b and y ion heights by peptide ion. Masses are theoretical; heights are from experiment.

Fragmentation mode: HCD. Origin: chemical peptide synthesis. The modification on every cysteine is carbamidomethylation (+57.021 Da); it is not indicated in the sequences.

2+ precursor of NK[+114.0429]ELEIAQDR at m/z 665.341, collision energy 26
m/z 175.119: 110 [y1]
m/z 290.146: 80 [y2]
m/z 357.188: 519 [b2]
m/z 418.204: 140 [y3]
m/z 486.231: 270 [b3]
m/z 489.242: 420 [y4]
m/z 599.315: 170 [b4]
m/z 602.326: 300 [y5]
m/z 608.320: 480 [y9^2+]
m/z 728.357: 140 [b5]
m/z 731.368: 390 [y6]
m/z 841.441: 210 [b6]
m/z 844.452: 450 [y7]
m/z 912.479: 90 [b7]
m/z 973.495: 999 [y8]
m/z 1040.537: 60 [b8]
m/z 1155.564: 60 [b9]

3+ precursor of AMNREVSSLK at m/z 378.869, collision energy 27
m/z 147.113: 170 [y1]
m/z 203.085: 40 [b2]
m/z 260.197: 50 [y2]
m/z 301.639: 20 [b5^2+]
m/z 347.229: 40 [y3]
m/z 409.740: 30 [y7^2+]
m/z 434.261: 160 [y4]
m/z 466.762: 999 [y8^2+]
m/z 473.229: 20 [b4]
m/z 532.282: 729 [y9^2+]
m/z 602.271: 70 [b5]
m/z 662.372: 20 [y6]

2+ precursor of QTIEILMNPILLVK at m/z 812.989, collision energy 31
m/z 147.113: 566 [y1]
m/z 230.114: 511 [b2]
m/z 343.198: 211 [b3]
m/z 472.240: 211 [b4]
m/z 585.324: 211 [b5]
m/z 682.486: 155 [y6]
m/z 796.529: 555 [y7]
m/z 927.570: 999 [y8]
m/z 1040.654: 910 [y9]
m/z 1153.738: 200 [y10]
m/z 1282.780: 588 [y11]

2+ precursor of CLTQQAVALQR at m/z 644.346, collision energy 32
m/z 175.119: 170 [y1]
m/z 274.122: 509 [b2]
m/z 303.178: 180 [y2]
m/z 375.170: 410 [b3]
m/z 416.262: 200 [y3]
m/z 487.299: 569 [y4]
m/z 503.228: 70 [b4]
m/z 507.788: 10 [y9^2+]
m/z 586.367: 430 [y5]
m/z 631.287: 40 [b5]
m/z 657.404: 749 [y6]
m/z 702.324: 50 [b6]
m/z 785.463: 749 [y7]
m/z 801.392: 20 [b7]
m/z 872.429: 20 [b8]
m/z 913.521: 519 [y8]
m/z 1014.569: 999 [y9]
m/z 1127.653: 40 [y10]